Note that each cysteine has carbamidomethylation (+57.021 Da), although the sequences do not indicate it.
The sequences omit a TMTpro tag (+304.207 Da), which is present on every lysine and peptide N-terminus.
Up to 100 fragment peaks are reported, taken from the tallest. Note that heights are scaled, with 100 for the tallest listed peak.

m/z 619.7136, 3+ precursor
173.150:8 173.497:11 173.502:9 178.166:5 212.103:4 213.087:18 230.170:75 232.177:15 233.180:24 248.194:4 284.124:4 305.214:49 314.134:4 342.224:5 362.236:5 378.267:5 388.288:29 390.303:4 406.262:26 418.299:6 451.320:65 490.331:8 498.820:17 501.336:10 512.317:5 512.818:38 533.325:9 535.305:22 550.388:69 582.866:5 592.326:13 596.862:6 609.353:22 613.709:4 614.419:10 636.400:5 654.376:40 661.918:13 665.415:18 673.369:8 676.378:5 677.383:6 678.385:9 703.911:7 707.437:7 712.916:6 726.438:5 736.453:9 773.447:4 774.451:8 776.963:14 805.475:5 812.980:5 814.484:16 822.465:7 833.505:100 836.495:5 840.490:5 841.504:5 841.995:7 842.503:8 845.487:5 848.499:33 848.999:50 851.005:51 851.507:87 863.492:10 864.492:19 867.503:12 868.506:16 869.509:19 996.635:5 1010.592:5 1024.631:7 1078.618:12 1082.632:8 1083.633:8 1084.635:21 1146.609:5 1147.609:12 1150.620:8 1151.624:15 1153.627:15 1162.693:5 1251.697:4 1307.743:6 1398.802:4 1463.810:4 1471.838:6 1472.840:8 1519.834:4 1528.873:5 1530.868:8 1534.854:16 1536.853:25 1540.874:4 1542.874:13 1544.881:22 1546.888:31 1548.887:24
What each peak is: y1 at 451.320 | y2 at 550.388 | y3 at 665.415 | y4 at 736.453 | y5 at 833.505 | y7²⁺ at 661.918 | y8²⁺ at 726.438 | b1 at 406.262 | b2 at 535.305 | b3 at 592.326 | b4 at 1024.631 | b4²⁺ at 512.818 | b6²⁺ at 596.862 | b7 at 1307.743 | b7²⁺ at 654.376 | b8²⁺ at 703.911 | a1 at 378.267 | a4 at 996.635 | precursor-H2O³⁺ at 613.709 | int. PAD at 284.124 | tag ion at 305.214
Likeliest peptide: TEGKPADVK
Match confidence: secure, 99%
Mods: only the fixed ones; Molecular formula: C64[13C]21H144N14[15N]6O24; Calculated monoisotopic mass: 1856.1189 Da; Intensity explained: 33%; Bond coverage: 8 of 8; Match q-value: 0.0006; Order not fixed by the main ion series: none

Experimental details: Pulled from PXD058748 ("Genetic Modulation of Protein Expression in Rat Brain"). This one is from Rattus norvegicus. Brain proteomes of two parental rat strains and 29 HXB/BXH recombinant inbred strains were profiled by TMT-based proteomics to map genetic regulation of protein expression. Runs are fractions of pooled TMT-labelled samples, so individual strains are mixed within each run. Recorded for this sample: material: whole brain. The digest was prepared with trypsin. Fragment spectra were generated by HCD and measured on Orbitrap Fusion.